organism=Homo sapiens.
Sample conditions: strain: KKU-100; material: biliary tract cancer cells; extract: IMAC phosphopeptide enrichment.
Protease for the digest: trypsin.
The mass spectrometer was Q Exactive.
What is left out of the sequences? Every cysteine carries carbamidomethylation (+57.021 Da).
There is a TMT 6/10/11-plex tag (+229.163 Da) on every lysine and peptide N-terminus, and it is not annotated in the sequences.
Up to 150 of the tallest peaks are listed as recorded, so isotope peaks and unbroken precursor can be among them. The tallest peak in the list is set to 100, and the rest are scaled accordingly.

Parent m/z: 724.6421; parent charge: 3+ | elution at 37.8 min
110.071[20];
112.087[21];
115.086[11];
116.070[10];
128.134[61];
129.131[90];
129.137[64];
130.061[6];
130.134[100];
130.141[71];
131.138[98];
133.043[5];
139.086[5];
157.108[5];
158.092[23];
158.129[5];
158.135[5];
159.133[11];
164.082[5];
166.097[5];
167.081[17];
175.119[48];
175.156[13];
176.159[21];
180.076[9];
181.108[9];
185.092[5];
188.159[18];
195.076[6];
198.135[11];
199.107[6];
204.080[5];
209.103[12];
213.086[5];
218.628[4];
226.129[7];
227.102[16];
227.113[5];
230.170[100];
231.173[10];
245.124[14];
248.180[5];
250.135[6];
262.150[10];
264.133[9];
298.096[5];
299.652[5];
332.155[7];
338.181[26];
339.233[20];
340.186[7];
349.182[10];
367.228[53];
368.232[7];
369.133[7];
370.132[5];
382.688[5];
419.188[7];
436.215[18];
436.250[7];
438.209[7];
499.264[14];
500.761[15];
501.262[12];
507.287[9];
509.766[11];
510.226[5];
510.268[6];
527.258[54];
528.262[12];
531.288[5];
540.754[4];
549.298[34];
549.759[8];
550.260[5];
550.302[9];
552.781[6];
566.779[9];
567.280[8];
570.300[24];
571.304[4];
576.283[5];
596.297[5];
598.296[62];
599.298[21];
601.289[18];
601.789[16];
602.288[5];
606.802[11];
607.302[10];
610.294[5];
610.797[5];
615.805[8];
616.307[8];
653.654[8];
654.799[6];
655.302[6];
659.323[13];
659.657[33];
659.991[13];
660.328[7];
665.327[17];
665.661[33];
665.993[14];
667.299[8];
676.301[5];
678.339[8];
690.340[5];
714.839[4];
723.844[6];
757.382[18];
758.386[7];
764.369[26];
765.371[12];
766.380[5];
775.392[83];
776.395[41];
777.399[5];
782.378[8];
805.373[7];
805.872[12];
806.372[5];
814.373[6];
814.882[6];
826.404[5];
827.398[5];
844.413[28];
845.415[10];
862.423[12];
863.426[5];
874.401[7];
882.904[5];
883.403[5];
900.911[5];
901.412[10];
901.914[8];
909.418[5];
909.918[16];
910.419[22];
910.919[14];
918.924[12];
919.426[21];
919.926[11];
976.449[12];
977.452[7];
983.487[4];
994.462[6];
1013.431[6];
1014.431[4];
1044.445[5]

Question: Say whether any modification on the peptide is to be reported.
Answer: Yes, report phosphorylation on S5 and phosphorylation on S9.

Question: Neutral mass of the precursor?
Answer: 2170.904 Da, found by subtracting 1.00728 from the m/z and multiplying the difference by 3.

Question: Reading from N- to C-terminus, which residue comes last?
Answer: The residue is arginine (R).

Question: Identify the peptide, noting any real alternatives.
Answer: HCAPS(+79.97)PDRS(+79.97)PELSSSR - 99%

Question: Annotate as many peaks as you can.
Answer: imm. H 110.071, imm. R-NH3 112.087, tag reporter 128.134, tag reporter 129.131, tag reporter 129.137, tag reporter 130.134, tag reporter 130.141, tag reporter 131.138, imm. C(cam) 133.043, y1-H2O 157.108, y1-NH3 158.092, y1 175.119, int(PD-CO) 185.092, int(PE-CO) 199.107, int(PD) 213.086, int(PE) 227.102, whole tag 230.170, whole tag isotope 231.173, y2-NH3 245.124, y2 262.150, b2++ 264.133, b3++ 299.652, y3-NH3 332.155, a1 339.233, int(PEL) 340.186, y3 349.182, b1 367.228, b1 isotope 368.232, b5-H3PO4++ 382.688, y4-NH3 419.188, y4 436.215, a2 499.264, y9-H3PO4++ 500.761, y9-H3PO4++ isotope 501.262, b2 527.258, b2 isotope 528.262, y5-H2O 531.288, y5 549.298, y5 isotope 550.302, b8-H3PO4++ 566.779, b8-H3PO4++ isotope 567.280, a3 570.300, a3 isotope 571.304, b3 598.296, b3 isotope 599.298, y11-H3PO4++ 606.802, y11-H3PO4++ isotope 607.302, y6 678.339, y7-H2O 757.382, y7-H2O isotope 758.386, b5-H3PO4 764.369, b5-H3PO4 isotope 765.371, b5-H3PO4 2nd isotope 766.380, y7 775.392, y7 isotope 776.395, y7 2nd isotope 777.399, y8-H3PO4 844.413, y8-H3PO4 isotope 845.415, b7-H3PO4 976.449, b7-H3PO4 isotope 977.452

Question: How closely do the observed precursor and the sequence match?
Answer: Error in ppm: -1.2 (calculated m/z 724.6430).